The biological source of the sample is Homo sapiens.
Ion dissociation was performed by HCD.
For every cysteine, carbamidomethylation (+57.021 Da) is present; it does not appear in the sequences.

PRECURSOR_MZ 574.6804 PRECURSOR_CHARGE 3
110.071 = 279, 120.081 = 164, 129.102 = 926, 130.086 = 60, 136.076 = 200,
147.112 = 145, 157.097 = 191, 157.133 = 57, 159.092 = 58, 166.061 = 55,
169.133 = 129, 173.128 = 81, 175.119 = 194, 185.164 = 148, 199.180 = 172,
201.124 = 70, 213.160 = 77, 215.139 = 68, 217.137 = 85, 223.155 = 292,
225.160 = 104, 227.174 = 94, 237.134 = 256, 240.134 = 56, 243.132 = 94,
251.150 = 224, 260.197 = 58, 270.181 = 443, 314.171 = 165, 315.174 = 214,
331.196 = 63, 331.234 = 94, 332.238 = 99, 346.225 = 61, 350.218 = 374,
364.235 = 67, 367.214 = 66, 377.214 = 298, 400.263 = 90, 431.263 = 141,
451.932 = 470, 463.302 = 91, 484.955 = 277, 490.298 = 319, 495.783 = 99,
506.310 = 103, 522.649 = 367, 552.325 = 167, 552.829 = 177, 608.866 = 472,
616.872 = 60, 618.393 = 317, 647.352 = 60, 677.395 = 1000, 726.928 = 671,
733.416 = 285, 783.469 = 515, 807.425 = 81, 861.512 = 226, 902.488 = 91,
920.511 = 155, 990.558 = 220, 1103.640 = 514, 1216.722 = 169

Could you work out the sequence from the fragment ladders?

In neutral form, the 3+ precursor at m/z 574.6804 has a mass of 1721.019 Da.

y series, read from the C-terminus, beginning at water plus a proton (19.018):
y1 175.119: +156.101 = R
y3 377.214: +202.095 = possibly A + M, or T + T (order not shown)
y4 490.298: +113.084 = L/I
y5 618.393: +128.095 = K
y6 733.416: +115.023 = D
y8 990.558: +257.142 = possibly E + K, or R + T (order not shown)
y9 1103.640: +113.082 = L/I
y10 1216.722: +113.082 = L/I
Delta mass, final y ion to intact peptide (MH+): 505.30 = an unresolved gap

b-ion ladder, read starting at the N-terminus, from a single proton (1.007):
b ion 157.097: +156.090 = possibly R, or G + V (order not shown)
b ion 270.181: +113.084 = L/I
b ion 506.310: +236.129 = possibly H + V (order not shown)
b ion 861.512: +355.202 = an unresolved gap

Across the two ladders, b 861.512 to the complement of y 990.558: 129.04 = E
Across the two ladders, b 861.512 to the complement of y 733.416: 128.11 = K

The steps fix [156.090]L[236.129]LLEKDKL[202.095]R, where a mass stands for residues that they leave open. Any L could be I.

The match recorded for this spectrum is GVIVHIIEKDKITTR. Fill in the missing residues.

GV weighs 156.090, for the gap of 156.090.
VH weighs 236.127, for the gap of 236.129.
TT weighs 202.095, for the gap of 202.095.
Its calculated mass is 1721.020 Da, and the precursor gives 1721.019.

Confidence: firm, 99%
Assignments:
677.395 y11^2
129.102 a2
726.928 y12^2
783.469 y13^2
1103.640 y9
608.866 y10^2
270.181 b3
350.218 IVH internal
522.649 y13^3
490.298 y4
618.393 y5
377.214 y3
223.155 HI-CO internal
733.416 y6
110.071 immonium H
484.955 y12^3
237.134 VH internal
861.512 b8
251.150 HI internal
990.558 y8
175.119 y1
157.097 b2
552.829 b10^2
199.180 II-CO internal
1216.722 y10
552.325 y9^2
185.164 VI-CO internal
431.263 b8^2
506.310 b5
495.783 y8^2
243.132 IE internal
227.174 II internal
463.302 IVHI internal
213.160 VI internal
215.139 IT internal
364.235 HII internal
367.214 y6^2
616.872 b11^2